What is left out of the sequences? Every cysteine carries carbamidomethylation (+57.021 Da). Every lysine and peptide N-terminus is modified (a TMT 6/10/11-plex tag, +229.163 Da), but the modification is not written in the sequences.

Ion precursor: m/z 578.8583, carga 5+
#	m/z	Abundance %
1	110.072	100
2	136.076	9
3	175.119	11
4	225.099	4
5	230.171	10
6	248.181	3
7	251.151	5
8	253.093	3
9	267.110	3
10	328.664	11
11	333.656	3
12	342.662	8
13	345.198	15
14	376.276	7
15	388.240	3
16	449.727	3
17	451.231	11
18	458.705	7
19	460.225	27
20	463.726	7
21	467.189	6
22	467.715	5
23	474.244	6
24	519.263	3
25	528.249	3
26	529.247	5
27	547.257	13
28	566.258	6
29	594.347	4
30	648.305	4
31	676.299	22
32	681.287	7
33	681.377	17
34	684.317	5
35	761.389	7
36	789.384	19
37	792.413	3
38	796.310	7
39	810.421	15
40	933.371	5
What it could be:
  DDSHYSLCHGDTAGVIHDN[Deamidated]DFER [99%]
PTMs: deamidation on N19; Elemental formula: C118[13C]4H177N34[15N]O45S; Precursor error: +3.0 ppm; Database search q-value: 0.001; Taxon: Mus musculus; Order not fixed by the main ion series: Y5-I16, F21-E22
Ions assigned: 175.119 (y1) | 451.231 (y3) | 566.258 (y4) | 681.287 (y5) | 796.310 (y6) | 933.371 (y7) | 467.189 (y7^2+) | 345.198 (b1) | 460.225 (b2) | 547.257 (b3) | 684.317 (b4) | 342.662 (b4^2+) | 529.247 (b3-H2O) | 333.656 (b4-H2O^2+) | 458.705 (b6-H2O^2+) | 519.263 (a3) | 225.099 (int(SH)) | 251.151 (int(IH)) | 253.093 (int(HD)) | 110.072 (immonium H) | 136.076 (immonium Y) | 230.171 (whole tag)

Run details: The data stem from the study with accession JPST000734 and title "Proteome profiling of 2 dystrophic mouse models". Species: Mus musculus. Recorded for this sample: strain: C57BL/6 background; material: tibialis anterior muscle; health: mixed: healthy and Duchenne muscular dystrophy models; time: 80 weeks of age; multiplexed genotypes: wild type, mdx, mdx52 (3 mice each); fraction: IEF fraction 27. Protease for the digest: trypsin. Fragmentation by HCD; spectra measured on Q Exactive.